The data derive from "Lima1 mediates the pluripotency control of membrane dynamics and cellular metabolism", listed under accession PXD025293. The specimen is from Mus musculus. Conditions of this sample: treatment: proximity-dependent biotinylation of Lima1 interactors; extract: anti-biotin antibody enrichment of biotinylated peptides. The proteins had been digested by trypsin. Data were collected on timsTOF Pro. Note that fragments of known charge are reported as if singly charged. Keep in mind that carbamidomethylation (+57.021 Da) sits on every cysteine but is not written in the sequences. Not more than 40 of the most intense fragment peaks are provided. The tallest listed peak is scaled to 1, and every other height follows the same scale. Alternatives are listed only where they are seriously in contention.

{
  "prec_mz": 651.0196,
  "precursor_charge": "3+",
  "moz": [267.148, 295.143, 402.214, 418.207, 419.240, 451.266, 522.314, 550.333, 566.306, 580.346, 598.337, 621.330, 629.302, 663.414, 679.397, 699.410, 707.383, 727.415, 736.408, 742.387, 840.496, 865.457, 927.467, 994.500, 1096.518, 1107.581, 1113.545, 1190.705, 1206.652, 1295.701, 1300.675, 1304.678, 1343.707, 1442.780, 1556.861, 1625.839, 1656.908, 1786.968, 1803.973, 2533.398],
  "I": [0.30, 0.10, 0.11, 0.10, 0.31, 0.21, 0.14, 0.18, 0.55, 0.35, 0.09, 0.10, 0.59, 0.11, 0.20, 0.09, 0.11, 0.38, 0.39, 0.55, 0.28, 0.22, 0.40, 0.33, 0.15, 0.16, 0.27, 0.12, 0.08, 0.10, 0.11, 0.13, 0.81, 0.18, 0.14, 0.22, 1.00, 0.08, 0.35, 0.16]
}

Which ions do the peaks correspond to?
419.240  y3
566.306  y4
679.397  y5
736.408  y6
865.457  y7
994.500  y8
1107.581  y9
1206.652  y10
1343.707  y11
1442.780  y12
1656.908  y14
1803.973  y15
295.143  b2
402.214  y3-NH3
1786.968  y15-NH3
267.148  a2
451.266  TLVH internal

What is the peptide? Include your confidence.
{"FFTLVHVLEEGIFPFR": 0.99}